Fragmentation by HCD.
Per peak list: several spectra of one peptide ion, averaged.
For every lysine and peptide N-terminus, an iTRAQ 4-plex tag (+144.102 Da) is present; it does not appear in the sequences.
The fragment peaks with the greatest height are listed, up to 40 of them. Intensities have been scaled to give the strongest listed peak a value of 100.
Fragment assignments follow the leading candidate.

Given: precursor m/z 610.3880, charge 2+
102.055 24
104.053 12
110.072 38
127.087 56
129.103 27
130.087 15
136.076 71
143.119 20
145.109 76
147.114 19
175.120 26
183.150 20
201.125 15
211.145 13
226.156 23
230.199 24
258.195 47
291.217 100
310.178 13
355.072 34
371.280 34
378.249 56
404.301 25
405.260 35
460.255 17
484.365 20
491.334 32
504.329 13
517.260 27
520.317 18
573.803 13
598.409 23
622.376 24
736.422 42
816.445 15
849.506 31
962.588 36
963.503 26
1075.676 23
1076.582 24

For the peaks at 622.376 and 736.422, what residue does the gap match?
The spacing comes out at 114.046. That corresponds to asparagine (N), residue mass 114.043.

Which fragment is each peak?
immonium M at 104.053, cleaved tag at 145.109, a1 at 230.199, b1 at 258.195, y1 at 291.217, b2 at 371.280, y2 at 378.249, b3 at 484.365, y3 at 491.334, b4 at 598.409, y4 at 622.376, y5 at 736.422, y6 at 849.506, y7 at 962.588

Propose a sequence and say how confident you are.
- ILLNMLSK (99%)

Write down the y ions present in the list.
y1, y2, y3, y4, y5, y6 and y7.